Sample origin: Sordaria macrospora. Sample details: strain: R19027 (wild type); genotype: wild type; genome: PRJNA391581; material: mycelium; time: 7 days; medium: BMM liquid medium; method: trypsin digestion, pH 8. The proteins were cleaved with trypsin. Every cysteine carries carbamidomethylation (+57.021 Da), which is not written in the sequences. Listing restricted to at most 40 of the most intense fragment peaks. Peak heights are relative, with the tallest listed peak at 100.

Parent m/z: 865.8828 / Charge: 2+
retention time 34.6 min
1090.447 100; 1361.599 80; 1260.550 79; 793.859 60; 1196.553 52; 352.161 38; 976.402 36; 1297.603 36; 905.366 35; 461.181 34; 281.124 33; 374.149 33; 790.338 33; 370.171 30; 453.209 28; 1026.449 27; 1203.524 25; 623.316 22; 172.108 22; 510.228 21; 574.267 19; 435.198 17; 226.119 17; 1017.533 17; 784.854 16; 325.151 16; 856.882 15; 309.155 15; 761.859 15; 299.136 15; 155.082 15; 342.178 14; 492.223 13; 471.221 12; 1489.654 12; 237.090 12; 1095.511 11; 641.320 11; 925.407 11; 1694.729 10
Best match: SGPGATGINADSELSHAM[Oxidation]
How sure: 99%
Alternative assignments: n/a
Mods: oxidation on M18; Formula: C69H111N21O29S; Monoisotopic mass: 1729.7577 Da; Precursor mass error: -3.9 ppm; Share of listed intensity explained: 88%; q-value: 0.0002; Species: Sordaria macrospora; Precursor neutral mass: 1729.751 Da; Specificity: one end was not made by the enzyme; Residues whose order the peaks leave open: S1-G2, S12-E13, A17-M18
Fragment annotation: 155.08 int(GP), 226.12 int(PGA), 237.09 y2, 281.12 b4-H2O, 299.14 b4, 342.18 a5, 352.16 b5-H2O, 370.17 b5, 374.15 y3, 453.21 b6-H2O, 461.18 y4, 471.22 b6, 510.23 b7-H2O, 574.27 y5, 623.32 b8-H2O, 641.32 b8, 761.86 y16-CH4SO 2+, 784.85 y16-H2O 2+, 790.34 y7, 793.86 y16 2+, 856.88 precursor-H2O 2+, 905.37 y8, 976.40 y9, 1026.45 y10-CH4SO, 1090.45 y10, 1196.55 y12-CH4SO, 1203.52 y11, 1260.55 y12, 1297.60 y13-CH4SO, 1361.60 y13, 1489.65 y15